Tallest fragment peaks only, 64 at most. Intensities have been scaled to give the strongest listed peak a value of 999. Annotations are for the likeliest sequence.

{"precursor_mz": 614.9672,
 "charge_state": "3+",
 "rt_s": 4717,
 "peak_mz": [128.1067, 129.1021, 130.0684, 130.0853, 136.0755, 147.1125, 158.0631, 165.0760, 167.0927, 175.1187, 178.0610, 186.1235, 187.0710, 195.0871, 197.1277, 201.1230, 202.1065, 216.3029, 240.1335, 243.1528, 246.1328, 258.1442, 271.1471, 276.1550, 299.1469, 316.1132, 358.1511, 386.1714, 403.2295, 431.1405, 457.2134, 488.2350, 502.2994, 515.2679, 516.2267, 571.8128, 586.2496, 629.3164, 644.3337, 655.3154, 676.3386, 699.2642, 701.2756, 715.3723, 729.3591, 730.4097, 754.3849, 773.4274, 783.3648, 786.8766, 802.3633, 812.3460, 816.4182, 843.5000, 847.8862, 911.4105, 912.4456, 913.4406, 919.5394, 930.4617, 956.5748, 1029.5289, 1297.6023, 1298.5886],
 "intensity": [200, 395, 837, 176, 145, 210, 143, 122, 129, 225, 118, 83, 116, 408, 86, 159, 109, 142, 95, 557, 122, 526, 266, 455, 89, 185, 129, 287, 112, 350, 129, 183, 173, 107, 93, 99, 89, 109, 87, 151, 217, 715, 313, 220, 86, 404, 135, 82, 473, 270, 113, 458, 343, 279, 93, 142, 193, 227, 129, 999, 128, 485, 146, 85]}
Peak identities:
129.1021	y(1)-H2O
130.0684	a(1)
130.0853	y(1)-NH3
147.1125	y(1)
158.0631	b(1)
187.0710	internal-DA
243.1528	a(2)
258.1442	y(2)-H2O
271.1471	b(2)
276.1550	y(2)
316.1132	internal-DAE
386.1714	b(3)
431.1405	internal-DAED
457.2134	b(4)
488.2350	y(4)
515.2679	y(9)++
571.8128	y(10)++
586.2496	b(5)
644.3337	y(5)
701.2756	b(6)
715.3723	y(6)
729.3591	y(13)++
786.8766	y(14)++
816.4182	y(7)
912.4456	y(8)-H2O
930.4617	y(8)
1029.5289	y(9)
Proposed peptides: {"(+26)-MLDAEDIVNTARPDEK": "probable, 90%"}
Modifications: an acetaldehyde adduct on the N-terminus
Share of listed intensity explained: 54%
Bonds covered: 14 of 15
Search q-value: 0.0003
Protein match: Alpha-actinin-4 (Actn4, P57780)

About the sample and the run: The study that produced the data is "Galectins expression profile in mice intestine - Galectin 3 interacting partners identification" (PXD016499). The sample was taken from Mus musculus. Sample details: strain: C57BL/6; material: jejunum enterocytes. The enzyme used for digestion was trypsin. MS2 fragmentation method: HCD.